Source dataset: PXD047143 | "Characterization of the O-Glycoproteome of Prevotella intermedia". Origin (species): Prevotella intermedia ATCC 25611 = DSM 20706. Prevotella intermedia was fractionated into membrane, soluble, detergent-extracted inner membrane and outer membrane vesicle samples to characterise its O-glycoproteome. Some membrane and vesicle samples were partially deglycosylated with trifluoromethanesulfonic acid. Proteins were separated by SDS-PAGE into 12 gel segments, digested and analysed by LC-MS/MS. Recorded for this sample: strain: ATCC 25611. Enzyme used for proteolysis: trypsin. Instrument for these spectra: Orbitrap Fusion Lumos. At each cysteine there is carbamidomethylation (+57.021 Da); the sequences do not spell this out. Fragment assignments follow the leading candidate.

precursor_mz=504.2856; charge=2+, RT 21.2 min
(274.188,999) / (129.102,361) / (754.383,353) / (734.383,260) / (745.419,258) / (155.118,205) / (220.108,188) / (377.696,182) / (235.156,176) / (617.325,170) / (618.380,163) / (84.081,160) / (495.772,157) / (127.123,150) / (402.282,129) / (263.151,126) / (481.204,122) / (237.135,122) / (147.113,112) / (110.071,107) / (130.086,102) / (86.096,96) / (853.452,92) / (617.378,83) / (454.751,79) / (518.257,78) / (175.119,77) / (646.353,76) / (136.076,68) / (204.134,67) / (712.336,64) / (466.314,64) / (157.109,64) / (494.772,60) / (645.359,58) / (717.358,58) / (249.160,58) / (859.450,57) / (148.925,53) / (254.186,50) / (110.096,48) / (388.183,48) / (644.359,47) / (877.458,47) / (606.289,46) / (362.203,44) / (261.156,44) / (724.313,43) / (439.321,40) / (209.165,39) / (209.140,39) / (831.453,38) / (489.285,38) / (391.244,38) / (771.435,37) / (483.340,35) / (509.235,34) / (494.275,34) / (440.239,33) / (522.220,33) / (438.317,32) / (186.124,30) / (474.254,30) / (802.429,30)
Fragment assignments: 175.119 = y(1) +R; 274.188 = y(2) +V; 518.257 = y(4) +ED; 617.325 = y(5) +V; 754.383 = y(6) +H; 377.696 = y(6)²⁺; 853.452 = y(7) +V; 155.118 = b(1) +(+26.02)-K; 254.186 = b(2) +V; 391.244 = b(3) +H; 734.383 = b(6) +VED; 157.109 = y(1)-H2O; 717.358 = b(6)-NH3; 127.123 = a(1); 495.772 = parent-NH3²⁺; 209.140 = int. VH-CO; 237.135 = int. VH; 481.204 = int. HVED; 84.081 = imm(K-NH3); 110.071 = imm(H)
Proposed peptide: (+26.02)-KVHVEDVR [fair, 65%]; something unlisted [speculative, 35%]